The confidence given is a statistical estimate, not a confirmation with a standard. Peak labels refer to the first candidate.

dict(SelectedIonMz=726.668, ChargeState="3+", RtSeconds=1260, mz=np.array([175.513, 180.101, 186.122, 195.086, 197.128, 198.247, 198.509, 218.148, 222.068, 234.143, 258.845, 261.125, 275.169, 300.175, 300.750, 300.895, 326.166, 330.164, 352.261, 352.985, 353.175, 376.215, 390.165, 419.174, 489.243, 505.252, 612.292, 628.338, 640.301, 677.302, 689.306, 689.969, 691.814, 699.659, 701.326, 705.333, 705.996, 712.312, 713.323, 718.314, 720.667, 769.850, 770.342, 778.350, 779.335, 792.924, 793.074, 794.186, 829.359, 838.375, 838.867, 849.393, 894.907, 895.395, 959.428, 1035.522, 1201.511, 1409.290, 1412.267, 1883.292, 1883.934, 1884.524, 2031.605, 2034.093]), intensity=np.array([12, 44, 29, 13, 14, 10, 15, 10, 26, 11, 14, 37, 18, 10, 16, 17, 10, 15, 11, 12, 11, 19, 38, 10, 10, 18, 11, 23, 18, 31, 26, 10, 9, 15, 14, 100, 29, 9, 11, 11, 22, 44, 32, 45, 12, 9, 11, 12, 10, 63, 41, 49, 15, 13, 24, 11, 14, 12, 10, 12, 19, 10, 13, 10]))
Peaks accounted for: 218.148 y(2), 275.169 y(3), 376.215 y(4), 505.252 y(5), 677.302 y(7), 778.350 y(8), 849.393 y(9), 489.243 y(10)²⁺, 769.850 y(17)²⁺, 838.375 y(18)²⁺, 894.907 y(19)²⁺, 959.428 y(20)²⁺, 261.125 b(2), 390.165 b(3), 640.301 b(5), 1201.511 b(12), 180.101 y(4)-NH3²⁺, 829.359 y(18)-H2O²⁺, 197.128 b(2)-CH4SO, 326.166 b(3)-CH4SO, 691.814 b(14)-H2O²⁺, 705.333 precursor-CH4SO³⁺, 720.667 precursor-H2O³⁺, 186.122 int. GK, 195.086 int. HG
Top hit: LM[Oxidation]ELHGEGSSSGKATGDETGAK
Conf.: high
Mods: oxidation on M2; Molecular formula: C87H144N26O37S; Explained intensity: 55%; Bonds covered: 12 of 21; Source protein: Small ribosomal subunit protein eS1 (RPS3A, P61247); Position in protein: 228-249; Taxon: Homo sapiens; Precursor neutral mass: 2176.982 Da; Order taken from the database: L1-M2, G6-G12, G16-D17, A21-K22

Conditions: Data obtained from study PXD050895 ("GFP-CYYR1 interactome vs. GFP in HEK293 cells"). organism=Homo sapiens. Conditions of this sample: strain: HEK293; material: cell lysate; extract: GFP-Trap affinity pull-down. Protein cleavage by trypsin. How were the spectra acquired? On Q Exactive HF-X, using HCD.